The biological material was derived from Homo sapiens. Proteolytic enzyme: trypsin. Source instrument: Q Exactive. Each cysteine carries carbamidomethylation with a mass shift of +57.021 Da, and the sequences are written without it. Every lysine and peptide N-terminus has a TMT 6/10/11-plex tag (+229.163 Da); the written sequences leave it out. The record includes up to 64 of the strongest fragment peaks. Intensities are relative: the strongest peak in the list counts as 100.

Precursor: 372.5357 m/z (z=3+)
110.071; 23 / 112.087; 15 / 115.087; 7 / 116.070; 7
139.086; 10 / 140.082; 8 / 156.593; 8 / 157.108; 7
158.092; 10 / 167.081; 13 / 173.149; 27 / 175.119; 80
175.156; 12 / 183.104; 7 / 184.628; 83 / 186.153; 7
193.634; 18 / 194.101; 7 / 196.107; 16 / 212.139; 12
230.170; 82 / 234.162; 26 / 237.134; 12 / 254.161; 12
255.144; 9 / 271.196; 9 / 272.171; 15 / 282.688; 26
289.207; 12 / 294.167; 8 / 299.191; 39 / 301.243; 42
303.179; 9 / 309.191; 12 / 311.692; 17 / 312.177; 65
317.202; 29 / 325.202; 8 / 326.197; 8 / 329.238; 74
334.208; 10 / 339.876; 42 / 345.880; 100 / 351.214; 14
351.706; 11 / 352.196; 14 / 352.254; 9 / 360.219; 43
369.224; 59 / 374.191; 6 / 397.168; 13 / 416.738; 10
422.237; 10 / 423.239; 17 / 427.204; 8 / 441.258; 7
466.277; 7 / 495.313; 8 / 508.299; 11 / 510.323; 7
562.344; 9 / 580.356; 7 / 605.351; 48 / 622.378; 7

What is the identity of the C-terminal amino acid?
It is arginine (R).

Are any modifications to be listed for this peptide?
Yes. Mods: phosphorylation on S1.

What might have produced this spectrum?
S[Phospho]PPRPPR
How sure: 85%
Not ruled out: -

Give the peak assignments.
112.087,immonium R-NH3
157.108,y1-H2O
158.092,y1-NH3
175.119,y1
230.170,whole tag
254.161,y2-H2O
255.144,y2-NH3
272.171,y2
303.179,y5-NH3++
311.692,y5++
325.202,b4-H3PO4++
339.876,precursor-H3PO4+++
351.214,y3-H2O
351.706,y6-NH3++
352.196,y3-NH3
360.219,y6++
369.224,y3
374.191,b4++
397.168,b1
508.299,y4-NH3
605.351,y5-NH3
622.378,y5

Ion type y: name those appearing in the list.
y1, y2, y3, y5 and y6.

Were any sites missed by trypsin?
None.